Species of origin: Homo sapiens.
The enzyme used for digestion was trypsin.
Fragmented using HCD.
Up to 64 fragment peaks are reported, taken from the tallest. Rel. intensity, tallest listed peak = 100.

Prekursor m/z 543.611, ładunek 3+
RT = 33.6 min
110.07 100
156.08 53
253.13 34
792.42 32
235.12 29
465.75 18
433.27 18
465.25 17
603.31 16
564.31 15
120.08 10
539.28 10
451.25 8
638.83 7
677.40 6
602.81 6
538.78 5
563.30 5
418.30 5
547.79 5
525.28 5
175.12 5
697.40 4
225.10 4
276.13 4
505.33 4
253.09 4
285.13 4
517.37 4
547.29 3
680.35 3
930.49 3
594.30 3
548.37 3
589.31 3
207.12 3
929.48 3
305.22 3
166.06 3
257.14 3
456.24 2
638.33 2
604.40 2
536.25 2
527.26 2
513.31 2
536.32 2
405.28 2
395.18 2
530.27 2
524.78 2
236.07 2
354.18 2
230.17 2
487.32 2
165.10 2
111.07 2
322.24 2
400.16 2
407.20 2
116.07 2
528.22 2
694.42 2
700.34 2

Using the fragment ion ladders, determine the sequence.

The precursor m/z of 543.611 at charge 3+ translates to a neutral mass of 1627.811 Da.

The y ions, taken from the C-terminus, build up from water plus a proton (19.018):
y1 156.08: +137.06 = H
y2 253.13: +97.05 = P
y3 354.18: +101.05 = T
y? 700.34: +346.16 = a gap (residues unknown)
Last y -> MH+ (whole peptide): 928.48 = a gap (residues unknown)

b ladder from the N-terminus, baseline proton = 1.007:
b1 433.27: +432.26 = Q with the terminal +304.21
b2 564.31: +131.04 = M
b3 677.40: +113.09 = L/I
b4 792.42: +115.02 = D
b5 929.48: +137.06 = H

These steps get as far as [TMTpro]-QMLDH[346.16]TPH, leaving the gaps open. L is written for L/I.

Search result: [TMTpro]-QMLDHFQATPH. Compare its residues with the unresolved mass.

346.16: FQA, 346.164 by calculation
Its calculated mass is 1627.810 Da, and the precursor gives 1627.811.

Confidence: almost certain
Annotation: [(110.07, "imm(H)"), (120.08, "imm(F)"), (156.08, "y1+"), (225.10, "int(DH-CO)"), (235.12, "y2-H2O+"), (253.09, "int(DH)"), (253.13, "y2+"), (257.14, "int(HF-CO)"), (276.13, "int(FQ)"), (285.13, "int(HF)"), (305.22, "whole tag"), (354.18, "y3+"), (400.16, "int(DHF)"), (405.28, "a1+"), (407.20, "y4-H2O+"), (433.27, "b1+"), (456.24, "b5-H2O++"), (465.25, "b5++"), (465.75, "b5++ iso1"), (528.22, "int(DHFQ)"), (530.27, "b6-NH3++"), (536.25, "y5-NH3+"), (536.32, "a2+"), (538.78, "b6++"), (547.29, "b2-NH3+"), (564.31, "b2+"), (602.81, "b7++"), (638.33, "b8++"), (677.40, "b3+"), (700.34, "y6+"), (792.42, "b4+"), (929.48, "b5+"), (930.49, "b5+ iso1")]